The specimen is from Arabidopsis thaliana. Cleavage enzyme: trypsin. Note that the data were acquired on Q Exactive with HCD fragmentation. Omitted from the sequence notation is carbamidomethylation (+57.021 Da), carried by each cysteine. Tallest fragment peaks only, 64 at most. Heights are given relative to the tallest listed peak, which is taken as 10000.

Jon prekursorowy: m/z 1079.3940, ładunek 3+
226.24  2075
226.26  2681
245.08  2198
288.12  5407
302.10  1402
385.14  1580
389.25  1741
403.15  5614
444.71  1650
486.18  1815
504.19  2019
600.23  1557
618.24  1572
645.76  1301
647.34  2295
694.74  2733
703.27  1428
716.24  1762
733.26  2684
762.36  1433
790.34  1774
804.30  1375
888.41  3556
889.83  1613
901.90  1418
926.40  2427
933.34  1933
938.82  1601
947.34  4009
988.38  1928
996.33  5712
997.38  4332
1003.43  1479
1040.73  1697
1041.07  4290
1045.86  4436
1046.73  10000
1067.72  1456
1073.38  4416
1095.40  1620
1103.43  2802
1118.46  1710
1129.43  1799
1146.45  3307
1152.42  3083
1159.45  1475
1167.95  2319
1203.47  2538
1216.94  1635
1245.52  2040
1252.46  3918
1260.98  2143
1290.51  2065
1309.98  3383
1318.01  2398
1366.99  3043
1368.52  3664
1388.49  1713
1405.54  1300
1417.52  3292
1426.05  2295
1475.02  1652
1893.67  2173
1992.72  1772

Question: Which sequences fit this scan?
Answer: TGEDTNDAENVVDEDEDGDDDGS[+79.9663]DEENKK (prob. 99%)

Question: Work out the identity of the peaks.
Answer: 245.08 [int ED], 288.12 [b3], 302.10 [int GED], 385.14 [b4-H2O], 389.25 [y3], 403.15 [b4], 444.71 [y8-H3PO4 2+], 486.18 [b5-H2O], 504.19 [b5], 600.23 [b6-H2O], 618.24 [b6], 645.76 [y12-H3PO4 2+], 647.34 [y5], 694.74 [y12 2+], 703.27 [y13-H3PO4 2+], 716.24 [b7-NH3], 733.26 [b7], 762.36 [y6], 804.30 [b8], 888.41 [y8-H3PO4], 889.83 [y16-H3PO4 2+], 933.34 [b9], 938.82 [y16 2+], 947.34 [y17-H3PO4 2+], 996.33 [y17 2+], 1003.43 [y9-H3PO4], 1045.86 [y18 2+], 1046.73 [parent-H3PO4 3+], 1073.38 [parent-H2O 3+], 1095.40 [y19 2+], 1103.43 [y20-H3PO4 2+], 1118.46 [y10-H3PO4], 1129.43 [b11-NH3], 1146.45 [b11], 1152.42 [y20 2+], 1167.95 [y21-H3PO4 2+], 1203.47 [y22-H3PO4 2+], 1216.94 [y21 2+], 1245.52 [b12], 1252.46 [y22 2+], 1260.98 [y23-H3PO4 2+], 1290.51 [y12-H3PO4], 1309.98 [y23 2+], 1318.01 [y24-H3PO4 2+], 1366.99 [y24 2+], 1368.52 [y25-H3PO4 2+], 1388.49 [y12], 1405.54 [y13-H3PO4], 1417.52 [y25 2+], 1426.05 [y26-H3PO4 2+], 1475.02 [y26 2+], 1893.67 [y17-H3PO4]

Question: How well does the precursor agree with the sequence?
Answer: Expected m/z 1079.3937; deviation +0.2 ppm.

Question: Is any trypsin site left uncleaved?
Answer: The sequence shows 1: after K28.